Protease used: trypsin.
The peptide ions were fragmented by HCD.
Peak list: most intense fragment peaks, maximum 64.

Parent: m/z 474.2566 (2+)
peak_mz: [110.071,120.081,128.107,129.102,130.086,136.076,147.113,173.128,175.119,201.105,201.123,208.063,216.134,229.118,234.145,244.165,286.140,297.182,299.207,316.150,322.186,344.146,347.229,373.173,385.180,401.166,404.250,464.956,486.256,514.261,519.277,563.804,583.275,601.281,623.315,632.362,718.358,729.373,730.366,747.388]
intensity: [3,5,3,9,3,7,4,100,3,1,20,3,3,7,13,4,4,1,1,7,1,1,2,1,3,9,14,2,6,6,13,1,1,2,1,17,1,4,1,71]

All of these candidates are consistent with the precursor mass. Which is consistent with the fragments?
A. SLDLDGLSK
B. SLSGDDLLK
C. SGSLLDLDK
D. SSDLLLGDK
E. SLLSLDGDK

SLDLDGLSK (A).

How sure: 99%
Peak identities: 129.102: y1-H2O+, 130.086: y1-NH3+, 147.113: y1+, 173.128: a2+, 201.123: b2+, 216.134: y2-H2O+, 229.118: internal-LD, 234.145: y2+, 286.140: internal-LDG, 316.150: b3+, 344.146: internal-DLD, 347.229: y3+, 373.173: internal-DGLS, 401.166: internal-DLDG, 404.250: y4+, 519.277: y5+, 583.275: b6-H2O+, 601.281: b6+, 632.362: y6+, 729.373: y7-H2O+, 730.366: y7-NH3+, 747.388: y7+